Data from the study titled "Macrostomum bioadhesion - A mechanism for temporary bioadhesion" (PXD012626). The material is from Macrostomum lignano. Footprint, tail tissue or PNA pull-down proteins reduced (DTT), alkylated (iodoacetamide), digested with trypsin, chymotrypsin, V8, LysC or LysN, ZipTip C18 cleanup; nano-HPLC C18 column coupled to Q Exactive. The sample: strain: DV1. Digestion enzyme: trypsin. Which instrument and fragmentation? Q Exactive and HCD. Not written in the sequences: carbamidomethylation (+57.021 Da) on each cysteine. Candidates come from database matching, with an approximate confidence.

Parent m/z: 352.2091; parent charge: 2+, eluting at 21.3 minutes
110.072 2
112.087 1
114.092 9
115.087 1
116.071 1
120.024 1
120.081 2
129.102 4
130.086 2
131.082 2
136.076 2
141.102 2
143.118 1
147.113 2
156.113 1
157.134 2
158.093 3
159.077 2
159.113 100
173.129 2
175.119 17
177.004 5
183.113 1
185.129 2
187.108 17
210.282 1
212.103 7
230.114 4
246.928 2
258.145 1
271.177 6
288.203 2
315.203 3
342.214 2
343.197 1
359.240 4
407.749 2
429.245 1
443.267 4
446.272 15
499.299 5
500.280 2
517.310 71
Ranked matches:
1) SVASAIR [secure]
Modifications: none
Calculated mass: 702.4024 Da
Precursor mass error: +1.7 ppm
Explained intensity: 84%
Bond coverage: 5 of 6
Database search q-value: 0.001
Neutral mass: 702.404 Da
Peak assignments: 175.119: y1, 288.203: y2, 359.240: y3, 446.272: y4, 517.310: y5, 187.108: b2, 258.145: b3, 158.093: y1-NH3, 271.177: y2-NH3, 342.214: y3-NH3, 429.245: y4-NH3, 499.299: y5-H2O, 500.280: y5-NH3, 159.113: a2, 131.082: internal-AS-CO, 157.134: internal-AI-CO, 159.077: internal-AS, 185.129: internal-AI, 212.103: internal-ASA-H2O, 230.114: internal-ASA, 343.197: internal-ASAI, 112.087: Imm-R-NH3